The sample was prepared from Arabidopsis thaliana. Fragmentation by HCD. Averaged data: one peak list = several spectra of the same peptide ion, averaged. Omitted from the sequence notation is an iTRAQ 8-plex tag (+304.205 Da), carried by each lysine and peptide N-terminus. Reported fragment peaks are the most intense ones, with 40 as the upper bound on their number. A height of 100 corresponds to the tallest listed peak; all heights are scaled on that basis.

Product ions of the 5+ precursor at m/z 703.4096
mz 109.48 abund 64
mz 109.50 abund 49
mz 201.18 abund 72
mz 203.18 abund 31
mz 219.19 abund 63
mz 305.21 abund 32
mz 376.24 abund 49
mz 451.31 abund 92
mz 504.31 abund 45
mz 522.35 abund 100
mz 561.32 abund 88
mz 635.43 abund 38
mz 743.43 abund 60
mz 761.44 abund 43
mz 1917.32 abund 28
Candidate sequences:
1. AQGLSVGSSLVEEDKLELATELLAK: 90%
Chemical formula: C134[13C]21H266N37[15N]3O50
Share of listed intensity explained: 64%
Organism: Arabidopsis thaliana
Residues whose order the peaks leave open: L4-S5, V6-L22
Assignments: cleaved tag (305.21), b1 (376.24), y1 (451.31), b2 (504.31), y2 (522.35), b3 (561.32), y3 (635.43), b5-H2O (743.43), b5 (761.44)